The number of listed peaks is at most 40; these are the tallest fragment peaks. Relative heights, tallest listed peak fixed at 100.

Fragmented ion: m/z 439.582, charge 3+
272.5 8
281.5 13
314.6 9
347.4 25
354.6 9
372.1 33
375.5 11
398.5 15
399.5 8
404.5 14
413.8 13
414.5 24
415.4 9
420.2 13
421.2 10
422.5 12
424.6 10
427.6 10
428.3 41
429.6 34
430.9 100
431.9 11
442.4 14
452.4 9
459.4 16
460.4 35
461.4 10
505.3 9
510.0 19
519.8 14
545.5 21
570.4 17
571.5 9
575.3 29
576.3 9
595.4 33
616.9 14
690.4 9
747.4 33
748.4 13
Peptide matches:
- RATLKGDDLTAR (confident)
Modified residues: none | Molecular formula: C54H97N19O19 | Share of listed intensity explained: 35% | Backbone bonds with an ion: 6 of 11 | Observed mass: 1315.724 Da | Order taken from the database: R1-A2, T3-L4, L9-R12
Ions assigned:
372.1 b_7^2
429.6 b_8^2
442.4 b_4
460.4 y_4
461.4 y_4+i
545.5 y_10^2
570.4 b_5
575.3 y_5
576.3 y_5+i
690.4 y_6
747.4 y_7
748.4 y_7+i

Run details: Sample species: Magallana gigas. Conditions of this sample: material: gill mitochondria; extract: phosphoprotein-enriched mitochondrial proteins. Peptides were generated by digestion with trypsin. Fragment m/z values are accurate only to about 0.5.